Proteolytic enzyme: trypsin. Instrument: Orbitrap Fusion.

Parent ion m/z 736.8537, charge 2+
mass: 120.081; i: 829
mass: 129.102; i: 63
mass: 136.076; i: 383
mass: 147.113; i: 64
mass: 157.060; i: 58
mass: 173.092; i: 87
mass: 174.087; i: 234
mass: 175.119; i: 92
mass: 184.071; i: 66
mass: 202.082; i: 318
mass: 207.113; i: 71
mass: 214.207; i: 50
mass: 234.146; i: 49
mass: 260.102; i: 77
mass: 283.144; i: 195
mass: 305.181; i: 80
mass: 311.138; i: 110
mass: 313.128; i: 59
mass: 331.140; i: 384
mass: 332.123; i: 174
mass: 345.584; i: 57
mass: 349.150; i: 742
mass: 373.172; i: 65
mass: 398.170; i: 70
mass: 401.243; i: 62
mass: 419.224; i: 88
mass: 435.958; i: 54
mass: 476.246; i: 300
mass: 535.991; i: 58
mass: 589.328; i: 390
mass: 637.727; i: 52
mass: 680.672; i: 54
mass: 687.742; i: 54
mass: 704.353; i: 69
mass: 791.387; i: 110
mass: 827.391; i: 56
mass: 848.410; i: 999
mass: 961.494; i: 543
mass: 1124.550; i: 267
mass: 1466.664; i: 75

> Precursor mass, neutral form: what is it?
Neutral mass: 1471.693 Da; formula: (m/z − 1.00728) × 2.

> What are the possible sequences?
NSFYLGSDIGNASK - 0.99

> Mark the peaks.
120.081 = immonium F, 129.102 = y1-H2O, 136.076 = immonium Y, 147.113 = y1, 174.087 = a2, 184.071 = b2-H2O, 202.082 = b2, 234.146 = y2, 283.144 = FY-CO internal, 305.181 = y3, 311.138 = FY internal, 331.140 = b3-H2O, 332.123 = b3-NH3, 349.150 = b3, 373.172 = LGSD internal, 398.170 = SFY internal, 419.224 = y4, 476.246 = y5, 589.328 = y6, 704.353 = y7, 791.387 = y8, 848.410 = y9, 961.494 = y10, 1124.550 = y11

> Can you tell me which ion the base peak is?
The ion y9 accounts for m/z 848.410: the last 9 residues (GSDIGNASK), charge 1+.

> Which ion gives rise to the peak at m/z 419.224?
At m/z 419.224 the ion is y4, which denotes the last 4 residues (NASK), charge 1+.

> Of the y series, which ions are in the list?
y1, y2, y3, y4, y5, y6, y7, y8, y9, y10 and y11.

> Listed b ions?
b2 and b3.